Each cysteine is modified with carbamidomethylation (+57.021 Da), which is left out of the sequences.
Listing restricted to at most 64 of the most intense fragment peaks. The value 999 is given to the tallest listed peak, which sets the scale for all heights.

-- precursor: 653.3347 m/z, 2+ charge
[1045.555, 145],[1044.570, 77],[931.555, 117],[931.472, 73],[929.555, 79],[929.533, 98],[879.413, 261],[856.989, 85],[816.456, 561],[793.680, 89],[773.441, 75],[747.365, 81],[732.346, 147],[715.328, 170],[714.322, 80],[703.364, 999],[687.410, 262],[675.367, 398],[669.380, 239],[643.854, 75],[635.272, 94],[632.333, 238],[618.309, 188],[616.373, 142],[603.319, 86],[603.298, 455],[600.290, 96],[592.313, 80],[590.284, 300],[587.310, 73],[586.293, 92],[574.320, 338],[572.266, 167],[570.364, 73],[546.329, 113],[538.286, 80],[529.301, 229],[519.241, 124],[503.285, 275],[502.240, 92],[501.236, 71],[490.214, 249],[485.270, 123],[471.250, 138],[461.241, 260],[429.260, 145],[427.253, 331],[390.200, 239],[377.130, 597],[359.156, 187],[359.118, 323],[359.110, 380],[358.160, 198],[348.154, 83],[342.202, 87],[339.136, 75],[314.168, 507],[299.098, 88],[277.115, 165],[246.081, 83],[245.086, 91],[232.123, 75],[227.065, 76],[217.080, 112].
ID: ALELFELIDEN
Assignment confidence: very strong
Modified residues: none
Theoretical neutral mass: 1304.6500 Da
Cleavages seen: 7 of 10
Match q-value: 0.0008
Measured neutral mass: 1304.655 Da
Peptide ends: one end was not made by the enzyme
Order not shown by the fragments: A1-E3, E10-N11
Peak assignments: 377.130 is y3+ +DEN, 490.214 is y4+ +I, 603.298 is y5+ +L, 732.346 is y6+ +E, 879.413 is y7+ +F, 314.168 is b3+ +ALE, 427.253 is b4+ +L, 574.320 is b5+ +F, 703.364 is b6+ +E, 816.456 is b7+ +L, 929.533 is b8+ +I, 1044.570 is b9+ +D, 359.118 is y3-H2O+, 714.322 is y6-H2O+, 715.328 is y6-NH3+, 546.329 is a5+, 675.367 is a6+, 277.115 is int(FE), 342.202 is int(LID), 358.160 is int(IDE), 390.200 is int(ELF), 503.285 is int(LELF), 519.241 is int(ELFE)

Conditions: Taxon: Flavobacterium johnsoniae. Digested with trypsin. Tandem mass spectra were obtained on timsTOF Pro.